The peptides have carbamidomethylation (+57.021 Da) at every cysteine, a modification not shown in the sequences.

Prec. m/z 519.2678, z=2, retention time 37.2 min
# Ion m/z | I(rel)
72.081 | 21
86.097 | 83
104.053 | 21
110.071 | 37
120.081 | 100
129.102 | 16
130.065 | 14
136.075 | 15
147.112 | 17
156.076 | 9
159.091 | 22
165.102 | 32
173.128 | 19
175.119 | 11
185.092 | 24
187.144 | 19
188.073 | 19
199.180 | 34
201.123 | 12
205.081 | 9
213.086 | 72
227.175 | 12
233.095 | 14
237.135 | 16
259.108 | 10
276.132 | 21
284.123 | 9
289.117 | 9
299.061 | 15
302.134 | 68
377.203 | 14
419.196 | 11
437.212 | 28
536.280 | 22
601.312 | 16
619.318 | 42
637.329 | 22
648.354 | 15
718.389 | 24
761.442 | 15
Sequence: EAVHVTVPDA
P(correct): 99%
Mods: none | Formula: C45H72N12O16 | Calculated mass: 1036.5189 Da | Precursor error: +2.0 ppm | Protein: Alpha-2-macroglobulin-like protein 1 (A2ML1, A8K2U0) | Position in protein: 750-759 | Cleavage: one end was not made by the enzyme | Stretches of unproven order: E1-H4, D9-A10
Fragment matches: 72.081 = Imm-V, 110.071 = Imm-H, 205.081 = y2, 284.123 = y3-H2O, 302.134 = y3, 437.212 = b4, 536.280 = b5, 601.312 = y6, 619.318 = b6-H2O, 637.329 = b6, 718.389 = b7-H2O

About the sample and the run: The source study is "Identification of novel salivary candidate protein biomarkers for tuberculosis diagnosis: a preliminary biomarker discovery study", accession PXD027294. The sample originates from Homo sapiens. Sample details: material: saliva. Digestion enzyme: trypsin. Instrument: Q Exactive (fragmentation by HCD).